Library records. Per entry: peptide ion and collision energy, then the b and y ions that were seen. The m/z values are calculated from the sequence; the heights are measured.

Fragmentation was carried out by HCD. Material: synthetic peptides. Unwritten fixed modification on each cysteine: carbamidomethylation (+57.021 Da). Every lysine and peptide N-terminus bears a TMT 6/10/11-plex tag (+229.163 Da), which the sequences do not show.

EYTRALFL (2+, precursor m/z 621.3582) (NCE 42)
peak_mz=132.102 height=177 assignment=y1
peak_mz=279.170 height=693 assignment=y2
peak_mz=359.213 height=758 assignment=b1
peak_mz=390.216 height=999 assignment=b4++
peak_mz=425.735 height=258 assignment=b5++
peak_mz=482.277 height=177 assignment=b6++
peak_mz=522.276 height=838 assignment=b2
peak_mz=555.811 height=161 assignment=b7++
peak_mz=619.393 height=113 assignment=y5
peak_mz=623.324 height=596 assignment=b3
peak_mz=720.440 height=97 assignment=y6
peak_mz=779.425 height=64 assignment=b4
peak_mz=883.504 height=403 assignment=y7

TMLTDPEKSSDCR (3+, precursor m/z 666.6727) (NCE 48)
peak_mz=175.119 height=280 assignment=y1
peak_mz=331.218 height=350 assignment=b1
peak_mz=335.150 height=999 assignment=y2
peak_mz=450.177 height=10 assignment=y3
peak_mz=462.258 height=290 assignment=b2
peak_mz=491.253 height=30 assignment=y6++
peak_mz=537.209 height=20 assignment=y4
peak_mz=575.342 height=120 assignment=b3
peak_mz=604.301 height=50 assignment=y8++
peak_mz=624.241 height=30 assignment=y5
peak_mz=676.390 height=30 assignment=b4
peak_mz=791.417 height=130 assignment=b5
peak_mz=1017.512 height=20 assignment=b7
peak_mz=1207.594 height=20 assignment=y8

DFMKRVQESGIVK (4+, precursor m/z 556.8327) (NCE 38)
peak_mz=345.197 height=658 assignment=b1
peak_mz=376.276 height=999 assignment=y1
peak_mz=379.560 height=73 assignment=b5+++
peak_mz=455.269 height=24 assignment=b7+++
peak_mz=475.344 height=634 assignment=y2
peak_mz=490.786 height=146 assignment=b4++
peak_mz=492.266 height=146 assignment=b2
peak_mz=498.283 height=73 assignment=b8+++
peak_mz=527.294 height=49 assignment=b9+++
peak_mz=546.301 height=219 assignment=b10+++
peak_mz=583.996 height=97 assignment=b11+++
peak_mz=588.428 height=73 assignment=y3
peak_mz=617.018 height=49 assignment=b12+++
peak_mz=618.370 height=49 assignment=b6++
peak_mz=627.378 height=171 assignment=y12+++
peak_mz=645.450 height=122 assignment=y4
peak_mz=682.400 height=24 assignment=b7++
peak_mz=732.482 height=122 assignment=y5
peak_mz=746.921 height=49 assignment=b8++
peak_mz=790.437 height=49 assignment=b9++
peak_mz=818.948 height=219 assignment=b10++
peak_mz=875.490 height=97 assignment=b11++
peak_mz=925.024 height=49 assignment=b12++

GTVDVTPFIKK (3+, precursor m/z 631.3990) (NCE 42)
peak_mz=287.192 height=110 assignment=b1
peak_mz=367.270 height=20 assignment=y2++
peak_mz=376.276 height=270 assignment=y1
peak_mz=388.239 height=200 assignment=b2
peak_mz=423.812 height=60 assignment=y3++
peak_mz=487.308 height=130 assignment=b3
peak_mz=497.347 height=30 assignment=y4++
peak_mz=545.873 height=330 assignment=y5++
peak_mz=596.397 height=70 assignment=y6++
peak_mz=602.335 height=999 assignment=b4
peak_mz=645.931 height=70 assignment=y7++
peak_mz=701.403 height=240 assignment=b5
peak_mz=703.445 height=50 assignment=y8++
peak_mz=733.534 height=150 assignment=y2
peak_mz=758.961 height=30 assignment=b10++
peak_mz=802.451 height=250 assignment=b6
peak_mz=993.686 height=50 assignment=y4
peak_mz=1046.572 height=50 assignment=b8
peak_mz=1090.739 height=220 assignment=y5
peak_mz=1159.656 height=30 assignment=b9
peak_mz=1191.786 height=50 assignment=y6
peak_mz=1405.882 height=10 assignment=y8

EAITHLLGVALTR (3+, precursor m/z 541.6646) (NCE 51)
peak_mz=175.119 height=258 assignment=y1
peak_mz=276.167 height=48 assignment=y2
peak_mz=359.213 height=500 assignment=b1
peak_mz=389.251 height=32 assignment=y3
peak_mz=391.224 height=64 assignment=b5++
peak_mz=430.250 height=999 assignment=b2
peak_mz=460.288 height=64 assignment=y4
peak_mz=543.334 height=709 assignment=b3
peak_mz=559.356 height=32 assignment=y5
peak_mz=616.378 height=274 assignment=y6
peak_mz=644.382 height=483 assignment=b4
peak_mz=729.462 height=145 assignment=y7
peak_mz=781.441 height=16 assignment=b5
peak_mz=842.546 height=48 assignment=y8

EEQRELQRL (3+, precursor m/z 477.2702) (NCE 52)
peak_mz=132.102 height=110 assignment=y1
peak_mz=288.203 height=150 assignment=y2
peak_mz=359.213 height=999 assignment=b1
peak_mz=386.711 height=340 assignment=b4++
peak_mz=416.262 height=589 assignment=y3
peak_mz=451.232 height=130 assignment=b5++
peak_mz=488.255 height=659 assignment=b2
peak_mz=529.346 height=160 assignment=y4
peak_mz=616.314 height=250 assignment=b3
peak_mz=658.388 height=110 assignment=y5

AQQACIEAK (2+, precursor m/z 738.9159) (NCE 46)
peak_mz=301.207 height=999 assignment=b1
peak_mz=376.276 height=539 assignment=y1
peak_mz=429.266 height=919 assignment=b2
peak_mz=447.313 height=549 assignment=y2
peak_mz=557.324 height=829 assignment=b3
peak_mz=576.355 height=330 assignment=y3
peak_mz=628.362 height=529 assignment=b4
peak_mz=689.440 height=140 assignment=y4
peak_mz=788.392 height=490 assignment=b5
peak_mz=849.470 height=100 assignment=y5
peak_mz=901.476 height=80 assignment=b6
peak_mz=920.507 height=110 assignment=y6
peak_mz=1030.519 height=150 assignment=b7

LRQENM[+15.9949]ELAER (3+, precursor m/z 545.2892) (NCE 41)
peak_mz=175.119 height=999 assignment=y1
peak_mz=250.181 height=150 assignment=b2++
peak_mz=304.162 height=90 assignment=y2
peak_mz=314.211 height=40 assignment=b3++
peak_mz=343.254 height=130 assignment=b1
peak_mz=375.199 height=360 assignment=y3
peak_mz=378.732 height=190 assignment=b4++
peak_mz=435.753 height=270 assignment=b5++
peak_mz=488.283 height=490 assignment=y4
peak_mz=499.355 height=110 assignment=b2
peak_mz=509.271 height=50 assignment=b6++
peak_mz=573.792 height=150 assignment=b7++
peak_mz=617.325 height=290 assignment=y5
peak_mz=630.334 height=40 assignment=b8++
peak_mz=665.853 height=30 assignment=b9++
peak_mz=756.457 height=40 assignment=b4
peak_mz=870.500 height=50 assignment=b5

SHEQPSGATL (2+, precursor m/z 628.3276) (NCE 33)
peak_mz=233.150 height=230 assignment=y2
peak_mz=404.711 height=90 assignment=b5++
peak_mz=448.227 height=160 assignment=b6++
peak_mz=454.261 height=110 assignment=b2
peak_mz=476.738 height=440 assignment=b7++
peak_mz=512.256 height=519 assignment=b8++
peak_mz=545.293 height=260 assignment=y6
peak_mz=562.780 height=200 assignment=b9++
peak_mz=583.304 height=280 assignment=b3
peak_mz=711.362 height=999 assignment=b4
peak_mz=952.469 height=70 assignment=b7
peak_mz=1023.506 height=150 assignment=b8

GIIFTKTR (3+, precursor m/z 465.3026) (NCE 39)
peak_mz=175.119 height=839 assignment=y1
peak_mz=276.167 height=100 assignment=y2
peak_mz=287.192 height=240 assignment=b1
peak_mz=317.216 height=40 assignment=y3++
peak_mz=367.740 height=70 assignment=y4++
peak_mz=400.276 height=999 assignment=b2
peak_mz=441.274 height=120 assignment=y5++
peak_mz=497.816 height=230 assignment=y6++
peak_mz=513.360 height=839 assignment=b3
peak_mz=554.358 height=110 assignment=y7++
peak_mz=559.871 height=440 assignment=b6++
peak_mz=610.394 height=380 assignment=b7++
peak_mz=633.424 height=50 assignment=y3
peak_mz=660.428 height=200 assignment=b4
peak_mz=734.472 height=90 assignment=y4
peak_mz=761.476 height=60 assignment=b5
peak_mz=881.541 height=130 assignment=y5
peak_mz=994.625 height=80 assignment=y6

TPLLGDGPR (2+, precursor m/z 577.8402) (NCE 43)
peak_mz=175.119 height=330 assignment=y1
peak_mz=272.172 height=60 assignment=y2
peak_mz=329.193 height=999 assignment=y3
peak_mz=331.218 height=270 assignment=b1
peak_mz=428.271 height=10 assignment=b2
peak_mz=444.220 height=10 assignment=y4
peak_mz=501.242 height=30 assignment=y5
peak_mz=541.355 height=180 assignment=b3
peak_mz=614.326 height=40 assignment=y6
peak_mz=654.439 height=30 assignment=b4
peak_mz=711.460 height=20 assignment=b5
peak_mz=727.410 height=30 assignment=y7
peak_mz=824.462 height=100 assignment=y8
peak_mz=826.487 height=50 assignment=b6
peak_mz=883.509 height=10 assignment=b7